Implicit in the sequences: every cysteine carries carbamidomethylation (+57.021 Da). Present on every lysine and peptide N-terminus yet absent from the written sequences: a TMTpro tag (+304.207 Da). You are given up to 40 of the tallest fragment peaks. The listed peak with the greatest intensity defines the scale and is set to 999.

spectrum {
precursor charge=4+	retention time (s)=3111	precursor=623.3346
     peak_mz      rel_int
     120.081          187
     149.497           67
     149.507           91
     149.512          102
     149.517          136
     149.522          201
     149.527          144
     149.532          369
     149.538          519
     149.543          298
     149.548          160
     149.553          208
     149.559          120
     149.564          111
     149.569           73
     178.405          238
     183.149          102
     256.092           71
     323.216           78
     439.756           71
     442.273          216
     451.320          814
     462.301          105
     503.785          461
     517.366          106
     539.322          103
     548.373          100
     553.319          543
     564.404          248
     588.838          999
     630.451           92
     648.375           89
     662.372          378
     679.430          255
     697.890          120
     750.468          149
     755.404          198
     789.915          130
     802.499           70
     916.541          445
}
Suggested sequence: HPPELQVAFADCAADIK
P(correct): 90%
PTMs: only the fixed ones
Calculated monoisotopic mass: 2489.3234 Da
Error: -5.6 ppm
Matched intensity: 53%
Bonds covered: 13 of 16
Protein: Small ribosomal subunit protein mS39 (PTCD3, Q96EY7)
Position in protein: 540-556
Taxon: Homo sapiens
Observed mass: 2489.309 Da
Residues the ladder does not order: P3-L5, C12-A13
Annotation: 120.081: immonium F; 439.756: b5(2+); 442.273: b1; 451.320: y1; 503.785: b6(2+); 539.322: b2; 553.319: b7(2+); 564.404: y2; 588.838: b8(2+); 662.372: b9(2+); 679.430: y3; 697.890: b10(2+); 750.468: y4; 755.404: b11(2+)

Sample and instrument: The biological material was derived from Homo sapiens. Enzyme used for proteolysis: trypsin. The mass spectrometer used was Orbitrap Fusion Lumos, with HCD as the fragmentation method.